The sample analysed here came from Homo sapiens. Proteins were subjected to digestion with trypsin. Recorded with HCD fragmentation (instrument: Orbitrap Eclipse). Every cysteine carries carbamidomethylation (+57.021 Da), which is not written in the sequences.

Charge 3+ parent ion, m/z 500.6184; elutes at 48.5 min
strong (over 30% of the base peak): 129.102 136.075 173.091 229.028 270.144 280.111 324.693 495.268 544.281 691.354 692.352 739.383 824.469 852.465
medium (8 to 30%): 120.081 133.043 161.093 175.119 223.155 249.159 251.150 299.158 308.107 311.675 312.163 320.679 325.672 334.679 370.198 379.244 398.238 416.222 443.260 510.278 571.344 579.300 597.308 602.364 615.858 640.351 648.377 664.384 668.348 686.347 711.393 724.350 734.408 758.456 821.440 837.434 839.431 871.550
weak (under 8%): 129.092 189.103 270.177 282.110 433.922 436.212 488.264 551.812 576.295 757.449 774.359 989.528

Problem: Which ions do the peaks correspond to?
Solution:
* 173.091 = y2+
* 270.144 = y3+
* 398.238 = y4+
* 648.377 = y6+
* 324.693 = y6++
* 510.278 = b5+
* 597.308 = b6+
* 299.158 = b6++
* 668.348 = b7+
* 334.679 = b7++
* 739.383 = b8+
* 370.198 = b8++
* 852.465 = b9+
* 989.528 = b10+
* 495.268 = b10++
* 551.812 = b11++
* 615.858 = b12++
* 664.384 = b13++
* 579.300 = b6-H2O+
* 325.672 = b7-H2O++
* 640.351 = a7+
* 711.393 = a8+
* 824.469 = a9+
* 379.244 = HLK internal

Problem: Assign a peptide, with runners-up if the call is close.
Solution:
1. AARPNSAAIHLKPPG, probability 0.99

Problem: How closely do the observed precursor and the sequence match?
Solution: -2.3 ppm, based on a calculated m/z of 500.6196.

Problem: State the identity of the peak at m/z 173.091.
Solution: mz=173.091; ion=y2+; description=the last 2 residues (PG), charge 1+

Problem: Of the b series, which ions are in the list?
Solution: b5, b6, b7, b8, b9, b10, b11, b12 and b13.

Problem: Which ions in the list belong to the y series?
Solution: y2, y3, y4 and y6.